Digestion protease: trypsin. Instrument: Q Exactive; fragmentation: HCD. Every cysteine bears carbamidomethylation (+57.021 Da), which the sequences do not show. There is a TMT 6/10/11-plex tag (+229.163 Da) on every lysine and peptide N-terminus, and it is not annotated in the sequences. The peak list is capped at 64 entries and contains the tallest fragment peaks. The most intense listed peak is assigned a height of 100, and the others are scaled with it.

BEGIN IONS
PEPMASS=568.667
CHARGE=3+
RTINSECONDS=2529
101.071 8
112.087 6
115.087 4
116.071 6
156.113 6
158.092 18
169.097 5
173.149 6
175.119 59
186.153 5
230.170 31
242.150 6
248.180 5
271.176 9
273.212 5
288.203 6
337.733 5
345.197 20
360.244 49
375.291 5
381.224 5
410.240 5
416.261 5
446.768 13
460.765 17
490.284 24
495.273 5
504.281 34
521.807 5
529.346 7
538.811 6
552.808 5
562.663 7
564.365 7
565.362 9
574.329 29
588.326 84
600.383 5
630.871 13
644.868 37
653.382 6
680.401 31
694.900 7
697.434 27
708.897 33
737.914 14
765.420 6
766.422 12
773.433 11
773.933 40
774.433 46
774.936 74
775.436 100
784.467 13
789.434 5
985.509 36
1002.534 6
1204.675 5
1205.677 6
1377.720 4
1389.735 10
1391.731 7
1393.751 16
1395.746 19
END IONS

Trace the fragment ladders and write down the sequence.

From precursor m/z 568.667 and charge 3+, the neutral mass comes to 1702.979 Da.

y series, C-terminal end first, starting from the mass of water plus a proton (19.018):
y1 175.119: +156.101 = R
y2 288.203: +113.084 = L/I
y3 416.261: +128.058 = Q
y4 529.346: +113.085 = L/I
y5 600.383: +71.037 = A
y6 697.434: +97.051 = P
y7 784.467: +87.033 = S
y? 1002.534: +218.067 = a gap that fits A + M(+15.99), or M + S (order open)
Subtracting the last y ion from MH+: 701.45 = a gap that fits D + K(+229.16), after taking off the terminal +229.16 (order open)

Combined: (701.45 Da)(218.067 Da)SPALQLR. These steps give only the mass of each gap. Mass does not tell L from I, so L stands for either.

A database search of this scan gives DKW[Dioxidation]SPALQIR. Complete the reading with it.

The gap of 701.45 is [TMT6plex]-DK[TMT6plex], calculated 701.448.
The gap of 218.067 is W[Dioxidation], calculated 218.069.
Total: 1702.977 Da calculated, 1702.979 Da from the precursor.

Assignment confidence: 90%
Assignments:
mz,ion
588.326,b6++
175.119,y1
644.868,b7++
985.509,y8-NH3
504.281,b4++
708.897,b8++
680.401,y9++
230.170,cleaved tag
697.434,y6
345.197,b1
158.092,y1-NH3
460.765,b3++
784.467,y7
271.176,y2-NH3
101.071,imm Q
529.346,y4
562.663,parent-H2O+++
242.150,internal LQ
112.087,imm R-NH3
1002.534,y8
288.203,y2
416.261,y3
552.808,b5++
600.383,y5
169.097,internal PA
410.240,internal PALQ
495.273,b4-H2O++